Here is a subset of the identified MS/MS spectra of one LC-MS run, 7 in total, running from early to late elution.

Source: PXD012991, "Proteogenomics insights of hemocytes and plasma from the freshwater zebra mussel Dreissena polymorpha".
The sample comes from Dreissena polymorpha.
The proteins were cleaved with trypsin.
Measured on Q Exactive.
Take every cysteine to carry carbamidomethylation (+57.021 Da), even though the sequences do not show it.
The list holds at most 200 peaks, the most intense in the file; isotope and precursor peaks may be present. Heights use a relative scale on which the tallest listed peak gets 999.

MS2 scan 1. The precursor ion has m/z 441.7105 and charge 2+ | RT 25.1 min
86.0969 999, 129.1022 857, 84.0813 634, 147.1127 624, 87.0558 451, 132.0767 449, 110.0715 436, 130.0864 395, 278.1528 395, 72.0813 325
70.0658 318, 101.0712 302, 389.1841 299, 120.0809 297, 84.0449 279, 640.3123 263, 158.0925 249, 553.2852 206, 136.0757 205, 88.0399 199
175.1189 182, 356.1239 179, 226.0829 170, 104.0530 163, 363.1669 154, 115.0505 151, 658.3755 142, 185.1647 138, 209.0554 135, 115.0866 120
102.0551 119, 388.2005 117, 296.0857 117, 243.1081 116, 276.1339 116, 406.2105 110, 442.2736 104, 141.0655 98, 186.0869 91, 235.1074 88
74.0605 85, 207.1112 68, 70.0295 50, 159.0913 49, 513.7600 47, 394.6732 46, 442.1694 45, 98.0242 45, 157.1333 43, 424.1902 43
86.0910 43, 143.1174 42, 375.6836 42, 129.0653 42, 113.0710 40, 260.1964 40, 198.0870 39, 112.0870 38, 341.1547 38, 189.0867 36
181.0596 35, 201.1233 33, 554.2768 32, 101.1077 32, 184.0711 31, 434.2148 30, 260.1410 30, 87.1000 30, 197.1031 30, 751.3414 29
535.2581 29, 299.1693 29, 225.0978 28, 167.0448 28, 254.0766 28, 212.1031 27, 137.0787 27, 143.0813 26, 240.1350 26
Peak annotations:
147.1127,y1 +K
278.1528,y2 +M
406.2105,y3 +Q
553.2852,y4 +F
640.3123,y5 +S
243.1081,b2 +NQ
129.1022,y1-H2O
130.0864,y1-NH3
260.1410,y2-H2O
388.2005,y3-H2O
389.1841,y3-NH3
751.3414,y6-NH3
375.6836,y6-H2O 2+
225.0978,b2-H2O
226.0829,b2-NH3
87.0558,a1
363.1669,internal-QSF
84.0449,immonium Q-NH3
84.0813,immonium K-NH3
101.0712,immonium Q
101.1077,immonium K
104.0530,immonium M
120.0809,immonium F
First choice: NQSFQMK
Estimated confidence: 99%
Modified residues: none; Calculated mass: 881.4065 Da

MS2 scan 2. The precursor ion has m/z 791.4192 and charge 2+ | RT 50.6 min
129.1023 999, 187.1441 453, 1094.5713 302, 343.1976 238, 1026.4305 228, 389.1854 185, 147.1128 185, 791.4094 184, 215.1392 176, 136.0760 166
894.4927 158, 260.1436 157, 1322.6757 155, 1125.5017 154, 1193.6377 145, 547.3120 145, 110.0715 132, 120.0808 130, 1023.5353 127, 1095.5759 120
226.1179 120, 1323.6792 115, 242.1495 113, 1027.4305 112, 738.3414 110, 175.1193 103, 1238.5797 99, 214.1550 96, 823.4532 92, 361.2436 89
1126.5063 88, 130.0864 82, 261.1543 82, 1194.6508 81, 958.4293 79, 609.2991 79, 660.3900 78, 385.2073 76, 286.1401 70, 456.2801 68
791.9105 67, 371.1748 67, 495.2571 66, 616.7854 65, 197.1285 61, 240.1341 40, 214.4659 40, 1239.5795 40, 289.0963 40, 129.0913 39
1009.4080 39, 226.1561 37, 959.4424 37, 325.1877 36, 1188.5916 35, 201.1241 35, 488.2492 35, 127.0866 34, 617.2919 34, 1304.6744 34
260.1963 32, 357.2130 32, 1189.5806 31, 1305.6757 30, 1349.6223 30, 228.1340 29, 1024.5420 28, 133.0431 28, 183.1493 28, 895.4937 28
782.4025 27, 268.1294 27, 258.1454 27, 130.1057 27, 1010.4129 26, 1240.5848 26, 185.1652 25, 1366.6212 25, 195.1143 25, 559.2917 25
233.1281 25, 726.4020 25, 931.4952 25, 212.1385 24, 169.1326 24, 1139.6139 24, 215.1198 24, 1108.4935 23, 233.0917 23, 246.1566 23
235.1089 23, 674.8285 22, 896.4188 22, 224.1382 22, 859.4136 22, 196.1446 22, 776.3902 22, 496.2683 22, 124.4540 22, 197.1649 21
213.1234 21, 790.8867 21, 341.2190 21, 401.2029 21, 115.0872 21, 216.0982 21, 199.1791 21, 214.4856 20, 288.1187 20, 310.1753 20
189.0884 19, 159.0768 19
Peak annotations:
147.1128,y1 +K
260.1963,y2 +I
361.2436,y3 +T
547.3120,y5 +GE
660.3900,y6 +L
823.4532,y7 +Y
894.4927,y8 +A
1023.5353,y9 +E
1094.5713,y10 +A
1193.6377,y11 +V
1322.6757,y12 +E
260.1436,b2 +MK
389.1854,b3 +E
488.2492,b4 +V
559.2917,b5 +A
129.1023,y1-H2O
130.0864,y1-NH3
1304.6744,y12-H2O
371.1748,b3-H2O
782.4025,parent-H2O 2+
791.4094,parent 2+
288.1187,internal-GET
357.2130,internal-KEV
401.2029,internal-LGET
136.0760,immonium Y
130.1057,y1-H2O isotope
791.9105,parent 2+ isotope
895.4937,y8 isotope
1024.5420,y9 isotope
1095.5759,y10 isotope
1194.6508,y11 isotope
1305.6757,y12-H2O isotope
1323.6792,y12 isotope
First choice: MKEVAEAYLGETIK
Estimated confidence: 90%
Modified residues: none; Calculated mass: 1580.8120 Da

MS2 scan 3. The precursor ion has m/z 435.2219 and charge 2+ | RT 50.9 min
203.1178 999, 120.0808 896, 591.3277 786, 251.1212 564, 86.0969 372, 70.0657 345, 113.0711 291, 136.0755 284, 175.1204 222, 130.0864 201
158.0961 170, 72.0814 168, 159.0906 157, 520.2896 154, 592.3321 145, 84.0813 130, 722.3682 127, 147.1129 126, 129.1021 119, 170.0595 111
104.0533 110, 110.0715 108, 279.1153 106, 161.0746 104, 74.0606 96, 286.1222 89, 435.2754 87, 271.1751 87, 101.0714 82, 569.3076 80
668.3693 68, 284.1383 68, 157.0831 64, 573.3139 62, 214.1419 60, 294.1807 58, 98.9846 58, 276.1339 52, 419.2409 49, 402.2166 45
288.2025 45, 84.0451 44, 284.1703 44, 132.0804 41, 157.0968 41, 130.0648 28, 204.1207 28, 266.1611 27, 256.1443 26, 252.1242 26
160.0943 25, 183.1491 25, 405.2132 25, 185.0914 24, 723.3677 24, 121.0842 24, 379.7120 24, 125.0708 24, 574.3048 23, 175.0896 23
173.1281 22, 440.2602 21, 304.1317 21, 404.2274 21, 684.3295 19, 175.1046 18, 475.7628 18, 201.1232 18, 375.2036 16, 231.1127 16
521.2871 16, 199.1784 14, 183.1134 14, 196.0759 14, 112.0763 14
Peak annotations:
175.1204,y1 +R
288.2025,y2 +L
419.2409,y3 +M
520.2896,y4 +T
591.3277,y5 +A
722.3682,y6 +M
279.1153,b2 +FM
271.1751,y2-NH3
402.2166,y3-NH3
573.3139,y5-H2O
574.3048,y5-NH3
251.1212,a2
286.1222,internal-MAT-H2O
304.1317,internal-MAT
74.0606,immonium T
86.0969,immonium L/I
104.0533,immonium M
120.0808,immonium F
121.0842,immonium F isotope
252.1242,a2 isotope
592.3321,y5 isotope
723.3677,y6 isotope
First choice: FMATMLR
Estimated confidence: 99%
Modified residues: none; Calculated mass: 868.4299 Da

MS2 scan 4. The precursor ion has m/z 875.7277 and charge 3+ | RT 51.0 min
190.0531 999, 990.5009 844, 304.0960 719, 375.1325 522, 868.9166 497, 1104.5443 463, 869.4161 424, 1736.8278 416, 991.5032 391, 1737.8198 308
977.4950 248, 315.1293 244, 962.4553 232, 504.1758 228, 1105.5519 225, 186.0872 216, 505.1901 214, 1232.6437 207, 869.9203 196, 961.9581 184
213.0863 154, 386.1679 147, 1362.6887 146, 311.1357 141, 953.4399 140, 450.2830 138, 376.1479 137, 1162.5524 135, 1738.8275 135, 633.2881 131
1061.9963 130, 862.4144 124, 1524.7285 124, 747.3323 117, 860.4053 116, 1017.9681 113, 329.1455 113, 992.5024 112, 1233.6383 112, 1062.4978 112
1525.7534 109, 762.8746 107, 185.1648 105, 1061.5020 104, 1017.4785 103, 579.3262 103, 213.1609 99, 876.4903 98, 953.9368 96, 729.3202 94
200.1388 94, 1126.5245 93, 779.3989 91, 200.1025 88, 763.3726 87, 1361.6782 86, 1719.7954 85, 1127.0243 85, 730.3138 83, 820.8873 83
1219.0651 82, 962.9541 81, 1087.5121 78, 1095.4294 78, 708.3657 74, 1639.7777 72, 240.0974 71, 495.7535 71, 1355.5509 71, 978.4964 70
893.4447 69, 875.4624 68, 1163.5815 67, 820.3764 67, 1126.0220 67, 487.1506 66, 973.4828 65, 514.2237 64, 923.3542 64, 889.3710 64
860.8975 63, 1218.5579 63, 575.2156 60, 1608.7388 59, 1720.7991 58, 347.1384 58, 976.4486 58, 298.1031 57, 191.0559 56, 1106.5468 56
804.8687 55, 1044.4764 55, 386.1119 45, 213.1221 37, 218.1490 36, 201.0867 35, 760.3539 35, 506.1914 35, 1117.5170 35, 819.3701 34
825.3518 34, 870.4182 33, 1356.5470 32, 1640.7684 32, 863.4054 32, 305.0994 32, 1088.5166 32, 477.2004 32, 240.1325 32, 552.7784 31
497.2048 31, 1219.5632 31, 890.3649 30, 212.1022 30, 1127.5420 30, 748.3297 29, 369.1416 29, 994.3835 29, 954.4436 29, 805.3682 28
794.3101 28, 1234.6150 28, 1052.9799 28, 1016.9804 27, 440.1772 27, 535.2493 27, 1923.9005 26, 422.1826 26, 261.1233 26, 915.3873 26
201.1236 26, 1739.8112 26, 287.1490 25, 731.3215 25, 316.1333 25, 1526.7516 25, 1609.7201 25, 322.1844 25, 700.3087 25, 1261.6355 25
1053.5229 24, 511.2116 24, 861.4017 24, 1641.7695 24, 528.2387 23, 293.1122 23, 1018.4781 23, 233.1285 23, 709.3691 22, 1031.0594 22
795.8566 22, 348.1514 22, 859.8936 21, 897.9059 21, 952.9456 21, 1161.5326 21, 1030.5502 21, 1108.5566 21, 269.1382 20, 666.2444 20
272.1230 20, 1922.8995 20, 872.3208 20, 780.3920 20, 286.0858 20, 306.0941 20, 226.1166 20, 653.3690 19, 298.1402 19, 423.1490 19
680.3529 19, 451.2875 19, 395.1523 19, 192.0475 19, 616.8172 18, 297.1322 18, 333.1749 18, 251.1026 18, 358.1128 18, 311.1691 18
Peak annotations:
450.2830,y3 +FRK
579.3262,y4 +E
708.3657,y5 +E
779.3989,y6 +A
893.4447,y7 +N
990.5009,y8 +P
495.7535,y8 2+
1104.5443,y9 +N
552.7784,y9 2+
1232.6437,y10 +K
616.8172,y10 2+
1361.6782,y11 +E
1524.7285,y12 +Y
762.8746,y12 2+
1639.7777,y13 +D
1736.8278,y14 +P
868.9166,y14 2+
1922.8995,y15 +W
961.9581,y15 2+
1061.5020,y17 2+ +AQ
1126.0220,y18 2+ +E
1161.5326,y19 2+ +A
1218.5579,y20 2+ +N
190.0531,b1 +[Acetyl]-M[Oxidation]
304.0960,b2 +N
375.1325,b3 +A
504.1758,b4 +E
575.2156,b5 +A
973.4828,y8-NH3
1087.5121,y9-NH3
1719.7954,y14-NH3
860.4053,y14-NH3 2+
952.9456,y15-H2O 2+
953.4399,y15-NH3 2+
1016.9804,y16-H2O 2+
1017.4785,y16-NH3 2+
1052.9799,y17-NH3 2+
1117.5170,y18-NH3 2+
240.0974,b2-CH4SO
286.0858,b2-H2O
311.1357,b3-CH4SO
440.1772,b4-CH4SO
487.1506,b4-NH3
511.2116,b5-CH4SO
825.3518,b7-CH4SO
872.3208,b7-NH3
915.3873,b15-NH3 2+
347.1384,a3
186.0872,internal-NA
200.1025,internal-AQ
201.0867,internal-AE
212.1022,internal-NP
213.0863,internal-PD
272.1230,internal-AEA
293.1122,internal-YE
315.1293,internal-NAE
329.1455,internal-EAQ
376.1479,internal-PDY
386.1679,internal-NAEA
477.2004,internal-AEEF
505.1901,internal-PDYE
535.2493,internal-YEKN
633.2881,internal-PDYEK
747.3323,internal-PDYEKN
191.0559,b1 isotope
305.0994,b2 isotope
316.1333,internal-NAE isotope
451.2875,y3 isotope
506.1914,internal-PDYE isotope
709.3691,y5 isotope
748.3297,internal-PDYEKN isotope
763.3726,y12 2+ isotope
869.4161,y14 2+ isotope
869.9203,y14 2+ 2nd isotope
870.4182,y14 2+ 3rd isotope
953.9368,y15-NH3 2+ isotope
954.4436,y15-NH3 2+ 2nd isotope
962.4553,y15 2+ isotope
962.9541,y15 2+ 2nd isotope
991.5032,y8 isotope
992.5024,y8 2nd isotope
1061.9963,y17 2+ isotope
1062.4978,y17 2+ 2nd isotope
1088.5166,y9-NH3 isotope
1105.5519,y9 isotope
1106.5468,y9 2nd isotope
1126.5245,y18 2+ isotope
1127.0243,y18 2+ 2nd isotope
1219.0651,y20 2+ isotope
1219.5632,y20 2+ 2nd isotope
1233.6383,y10 isotope
1640.7684,y13 isotope
1641.7695,y13 2nd isotope
1720.7991,y14-NH3 isotope
1737.8198,y14 isotope
1738.8275,y14 2nd isotope
1923.9005,y15 isotope
First choice: [Acetyl]-M[Oxidation]NAEAQWPDYEKNPNAEEFRK
Estimated confidence: 99%
Modified residues: acetylation on the N-terminus and oxidation on M1; Calculated mass: 2624.1602 Da

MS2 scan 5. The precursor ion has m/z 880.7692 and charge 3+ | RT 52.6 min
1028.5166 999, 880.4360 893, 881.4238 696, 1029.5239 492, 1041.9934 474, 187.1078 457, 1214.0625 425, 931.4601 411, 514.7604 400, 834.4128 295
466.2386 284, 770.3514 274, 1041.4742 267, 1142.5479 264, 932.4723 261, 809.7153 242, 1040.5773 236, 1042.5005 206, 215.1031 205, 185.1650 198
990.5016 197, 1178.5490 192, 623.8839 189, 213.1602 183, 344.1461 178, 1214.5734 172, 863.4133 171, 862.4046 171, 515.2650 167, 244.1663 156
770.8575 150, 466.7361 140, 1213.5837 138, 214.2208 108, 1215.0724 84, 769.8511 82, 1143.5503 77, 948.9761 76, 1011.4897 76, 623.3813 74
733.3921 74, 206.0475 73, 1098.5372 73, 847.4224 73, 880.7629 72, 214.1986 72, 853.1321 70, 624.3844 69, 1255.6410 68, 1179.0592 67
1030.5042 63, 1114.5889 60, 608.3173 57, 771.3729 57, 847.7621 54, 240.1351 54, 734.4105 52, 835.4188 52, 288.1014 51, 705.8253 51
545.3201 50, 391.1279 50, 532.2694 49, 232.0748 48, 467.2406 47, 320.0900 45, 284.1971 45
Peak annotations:
608.3173,y5
834.4128,y7 +PE
931.4601,y8 +P
466.2386,y8 2+
1028.5166,y9 +P
514.7604,y9 2+
1142.5479,y10 +N
1255.6410,y11 +L
1213.5837,y22 2+
215.1031,b2 +DV
344.1461,b3 +E
1011.4897,y9-NH3
187.1078,a2
880.7629,parent 3+
466.7361,y8 2+ isotope
467.2406,y8 2+ 2nd isotope
515.2650,y9 2+ isotope
835.4188,y7 isotope
1029.5239,y9 isotope
1143.5503,y10 isotope
First choice: DVEAGDQGDKLKELNPPPEFQASR
Estimated confidence: 90%
Modified residues: none; Calculated mass: 2639.2827 Da

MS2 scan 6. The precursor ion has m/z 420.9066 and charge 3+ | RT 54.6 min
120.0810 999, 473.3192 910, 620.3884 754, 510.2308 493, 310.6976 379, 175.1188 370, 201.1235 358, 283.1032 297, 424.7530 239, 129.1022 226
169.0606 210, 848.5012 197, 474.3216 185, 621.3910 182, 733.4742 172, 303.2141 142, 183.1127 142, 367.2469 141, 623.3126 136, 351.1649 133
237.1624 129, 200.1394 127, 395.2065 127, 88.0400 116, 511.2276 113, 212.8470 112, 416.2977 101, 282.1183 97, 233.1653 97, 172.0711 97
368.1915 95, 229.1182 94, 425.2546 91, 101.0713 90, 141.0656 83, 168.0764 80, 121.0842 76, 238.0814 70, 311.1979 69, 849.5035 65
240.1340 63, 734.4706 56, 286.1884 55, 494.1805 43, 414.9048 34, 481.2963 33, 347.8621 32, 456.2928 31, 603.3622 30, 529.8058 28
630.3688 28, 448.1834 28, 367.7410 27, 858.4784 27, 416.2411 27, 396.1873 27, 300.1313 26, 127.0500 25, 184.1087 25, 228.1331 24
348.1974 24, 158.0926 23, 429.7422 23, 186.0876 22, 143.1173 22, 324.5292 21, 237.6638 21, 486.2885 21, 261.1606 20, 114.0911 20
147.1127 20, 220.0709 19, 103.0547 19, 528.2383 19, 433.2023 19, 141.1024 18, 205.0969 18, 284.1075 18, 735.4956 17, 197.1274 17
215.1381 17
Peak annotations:
175.1188,y1 +R
303.2141,y2 +K
416.2977,y3 +L
473.3192,y4 +G
237.1624,y4 2+
620.3884,y5 +F
310.6976,y5 2+
733.4742,y6 +L
848.5012,y7 +D
424.7530,y7 2+
481.2963,y8 2+ +I
186.0876,b2 +QG
300.1313,b3 +N
528.2383,b5 +ID
286.1884,y2-NH3
200.1394,y3-NH3 2+
456.2928,y4-NH3
603.3622,y5-NH3
416.2411,y7-NH3 2+
529.8058,y9-NH3 2+
168.0764,b2-H2O
169.0606,b2-NH3
282.1183,b3-H2O
283.1032,b3-NH3
395.2065,b4-H2O
396.1873,b4-NH3
510.2308,b5-H2O
623.3126,b6-H2O
101.0713,a1
158.0926,a2
414.9048,parent-H2O 3+
172.0711,internal-GN
201.1235,internal-ID-CO
205.0969,internal-FG
228.1331,internal-NI
229.1182,internal-ID
233.1653,internal-LF-CO
261.1606,internal-LF
88.0400,immonium D
120.0810,immonium F
121.0842,immonium F isotope
237.6638,y4 2+ isotope
284.1075,b3-NH3 isotope
311.1979,y5 2+ isotope
425.2546,y7 2+ isotope
474.3216,y4 isotope
621.3910,y5 isotope
849.5035,y7 isotope
First choice: QGNIDLFGLKR
Estimated confidence: 99%
Modified residues: none; Calculated mass: 1259.6986 Da

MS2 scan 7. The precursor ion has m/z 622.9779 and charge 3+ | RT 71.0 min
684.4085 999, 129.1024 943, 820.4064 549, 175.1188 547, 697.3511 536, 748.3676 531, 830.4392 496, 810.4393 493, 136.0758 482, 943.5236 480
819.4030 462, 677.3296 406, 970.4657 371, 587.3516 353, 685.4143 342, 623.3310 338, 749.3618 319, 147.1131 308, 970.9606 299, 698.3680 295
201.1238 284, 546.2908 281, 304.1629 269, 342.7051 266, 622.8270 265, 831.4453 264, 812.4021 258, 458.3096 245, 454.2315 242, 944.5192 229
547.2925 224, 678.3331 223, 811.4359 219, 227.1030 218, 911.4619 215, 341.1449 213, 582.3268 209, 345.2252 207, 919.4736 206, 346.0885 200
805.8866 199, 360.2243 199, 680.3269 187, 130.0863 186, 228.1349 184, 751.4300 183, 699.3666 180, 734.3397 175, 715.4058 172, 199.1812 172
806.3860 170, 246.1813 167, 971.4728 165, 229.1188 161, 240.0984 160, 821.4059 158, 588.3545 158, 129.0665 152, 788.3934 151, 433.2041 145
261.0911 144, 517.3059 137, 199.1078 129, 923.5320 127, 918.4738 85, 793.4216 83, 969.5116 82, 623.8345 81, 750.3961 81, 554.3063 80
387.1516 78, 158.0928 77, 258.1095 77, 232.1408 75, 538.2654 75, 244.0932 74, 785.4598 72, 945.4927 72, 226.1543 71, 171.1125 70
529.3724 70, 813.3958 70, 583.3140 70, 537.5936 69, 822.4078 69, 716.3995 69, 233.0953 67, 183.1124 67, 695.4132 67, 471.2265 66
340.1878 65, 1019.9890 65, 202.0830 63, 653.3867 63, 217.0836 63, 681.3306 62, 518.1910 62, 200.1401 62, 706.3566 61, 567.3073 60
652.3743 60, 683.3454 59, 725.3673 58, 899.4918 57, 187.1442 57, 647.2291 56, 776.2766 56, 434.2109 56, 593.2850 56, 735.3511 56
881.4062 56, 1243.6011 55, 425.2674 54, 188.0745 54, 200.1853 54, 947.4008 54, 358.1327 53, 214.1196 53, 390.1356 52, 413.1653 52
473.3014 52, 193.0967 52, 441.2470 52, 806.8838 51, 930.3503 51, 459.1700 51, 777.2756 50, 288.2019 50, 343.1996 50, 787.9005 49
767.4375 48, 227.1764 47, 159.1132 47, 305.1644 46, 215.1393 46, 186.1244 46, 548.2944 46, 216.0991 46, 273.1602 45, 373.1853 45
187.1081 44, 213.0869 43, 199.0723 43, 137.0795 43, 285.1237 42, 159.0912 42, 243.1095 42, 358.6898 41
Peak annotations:
175.1188,y1 +R
232.1408,y2 +G
345.2252,y3 +L
458.3096,y4 +I
587.3516,y5 +E
684.4085,y6 +P
342.7051,y6 2+
785.4598,y7 +T
899.4918,y8 +N
567.3073,y10 2+ +FS
734.3397,b6
881.4062,b7 +F
158.0928,y1-NH3
767.4375,y7-H2O
441.2470,y8-H2O 2+
969.5116,y9-NH3
373.1853,b3-H2O
588.3545,y5 isotope
685.4143,y6 isotope
First choice: FKDDDLFSNTPEILGR
Estimated confidence: 99%
Modified residues: none; Calculated mass: 1865.9159 Da